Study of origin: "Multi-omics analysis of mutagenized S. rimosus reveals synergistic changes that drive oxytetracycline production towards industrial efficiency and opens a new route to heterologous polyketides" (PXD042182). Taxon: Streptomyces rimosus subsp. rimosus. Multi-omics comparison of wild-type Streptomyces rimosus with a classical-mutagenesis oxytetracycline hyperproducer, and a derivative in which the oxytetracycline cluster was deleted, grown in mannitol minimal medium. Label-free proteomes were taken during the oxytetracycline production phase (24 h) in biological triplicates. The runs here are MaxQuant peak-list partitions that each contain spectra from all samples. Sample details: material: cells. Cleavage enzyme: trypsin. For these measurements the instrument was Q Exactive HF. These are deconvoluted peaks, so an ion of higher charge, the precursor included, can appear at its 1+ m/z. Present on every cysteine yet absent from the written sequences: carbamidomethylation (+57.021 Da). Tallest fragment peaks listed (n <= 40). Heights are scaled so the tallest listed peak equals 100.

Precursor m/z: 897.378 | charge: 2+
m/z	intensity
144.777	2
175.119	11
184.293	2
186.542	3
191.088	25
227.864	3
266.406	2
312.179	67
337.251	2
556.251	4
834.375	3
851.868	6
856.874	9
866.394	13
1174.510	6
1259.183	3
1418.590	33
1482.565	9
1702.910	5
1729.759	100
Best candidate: M(ox)RQEAEQYADEDHR, probability 0.60
Fragment assignments: 175.119: y_1, 312.179: y_2, 556.251: y_4, 1174.510: b_10-CH4SO, 1418.590: b_12-CH4SO, 1482.565: b_12